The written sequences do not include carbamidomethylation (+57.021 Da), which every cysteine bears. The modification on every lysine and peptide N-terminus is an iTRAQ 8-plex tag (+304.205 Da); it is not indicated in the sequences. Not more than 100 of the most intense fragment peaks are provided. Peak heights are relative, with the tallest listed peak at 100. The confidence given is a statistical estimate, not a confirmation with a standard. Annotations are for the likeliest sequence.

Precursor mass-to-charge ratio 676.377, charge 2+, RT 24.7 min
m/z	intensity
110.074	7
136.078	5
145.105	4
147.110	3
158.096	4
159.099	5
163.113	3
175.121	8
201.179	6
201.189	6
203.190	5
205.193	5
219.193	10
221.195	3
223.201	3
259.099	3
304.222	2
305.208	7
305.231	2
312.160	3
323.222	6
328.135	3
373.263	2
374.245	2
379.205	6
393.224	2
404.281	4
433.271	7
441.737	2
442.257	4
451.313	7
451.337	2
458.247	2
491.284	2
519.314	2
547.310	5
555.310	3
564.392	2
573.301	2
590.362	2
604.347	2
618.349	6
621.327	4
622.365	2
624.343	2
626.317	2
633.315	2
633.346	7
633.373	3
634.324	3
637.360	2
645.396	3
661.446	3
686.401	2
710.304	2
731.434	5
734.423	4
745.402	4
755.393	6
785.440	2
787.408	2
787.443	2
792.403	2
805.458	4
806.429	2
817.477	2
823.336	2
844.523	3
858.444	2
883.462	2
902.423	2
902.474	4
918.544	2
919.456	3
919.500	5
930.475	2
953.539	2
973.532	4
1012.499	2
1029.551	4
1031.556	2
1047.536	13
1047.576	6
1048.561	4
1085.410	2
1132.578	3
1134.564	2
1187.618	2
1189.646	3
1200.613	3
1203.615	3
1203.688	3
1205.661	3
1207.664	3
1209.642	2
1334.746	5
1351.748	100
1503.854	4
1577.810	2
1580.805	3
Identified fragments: 175.121 y(1) +R, 379.205 y(3) +FG, 621.327 y(5) +LE, 734.423 y(6) +L, 805.458 y(7) +A, 919.500 y(8) +N, 433.271 b(1) +Q, 547.310 b(2) +N, 618.349 b(3) +A, 731.434 b(4) +L, 844.523 b(5) +L, 787.443 y(7)-H2O, 902.474 y(8)-NH3, 519.314 a(2), 590.362 a(3)
ID: QNALLEFGR
Conf.: very likely
PTMs: only the fixed ones
Chemical formula: C53[13C]7H98N17[15N]O17
Intensity explained: 15%
Cleavages seen: 7 of 8
Order taken from the database: F7-G8

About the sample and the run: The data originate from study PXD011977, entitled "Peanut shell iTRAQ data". Organism(s): Arachis hypogaea. Experimental condition: run type: fraction series; material: shell; extract: high-pH reversed-phase peptide fraction; itraq channels: mixed treatment conditions. Proteolytic enzyme: trypsin. Instrument used: TripleTOF 5600.